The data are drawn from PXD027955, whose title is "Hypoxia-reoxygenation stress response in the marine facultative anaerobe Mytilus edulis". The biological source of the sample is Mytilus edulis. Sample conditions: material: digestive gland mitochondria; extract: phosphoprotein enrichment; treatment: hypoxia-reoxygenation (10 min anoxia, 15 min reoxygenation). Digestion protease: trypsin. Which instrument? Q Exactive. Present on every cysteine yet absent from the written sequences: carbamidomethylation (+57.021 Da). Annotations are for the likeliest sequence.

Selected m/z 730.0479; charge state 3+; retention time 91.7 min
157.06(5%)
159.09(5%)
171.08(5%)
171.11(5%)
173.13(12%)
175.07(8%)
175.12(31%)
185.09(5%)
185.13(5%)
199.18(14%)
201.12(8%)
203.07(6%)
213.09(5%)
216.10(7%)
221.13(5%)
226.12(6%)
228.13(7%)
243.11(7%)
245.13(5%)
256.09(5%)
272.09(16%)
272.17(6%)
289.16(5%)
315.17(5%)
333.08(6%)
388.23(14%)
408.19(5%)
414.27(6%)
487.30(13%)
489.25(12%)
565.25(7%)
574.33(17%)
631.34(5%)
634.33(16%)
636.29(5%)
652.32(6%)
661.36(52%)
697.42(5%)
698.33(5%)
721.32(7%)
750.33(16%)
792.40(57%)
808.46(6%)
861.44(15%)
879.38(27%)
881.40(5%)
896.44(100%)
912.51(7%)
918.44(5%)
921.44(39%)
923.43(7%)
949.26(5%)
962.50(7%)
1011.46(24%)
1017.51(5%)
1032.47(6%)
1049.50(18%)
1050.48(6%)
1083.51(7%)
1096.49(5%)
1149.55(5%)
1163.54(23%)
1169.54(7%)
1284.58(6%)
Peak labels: y7 792.40; y6 661.36; y8 921.44; y1 175.12; y10 1163.54; y9 1049.50; y5 574.33; y3 388.23; a2 199.18; y4 487.30; b8 912.51; b7-NH3 808.46; y9-NH3 1032.47; y2 289.16; b6 697.42; VQS internal 315.17
Candidate peptides:
- LLKNEVQSLNQEMSSVVNR	0.99
Modified residues: none; Mass error: -4.5 ppm; Matched intensity: 40%; Backbone bonds with an ion: 12 of 18; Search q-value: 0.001; Order not fixed by the main ion series: L1-V6, Q7-S8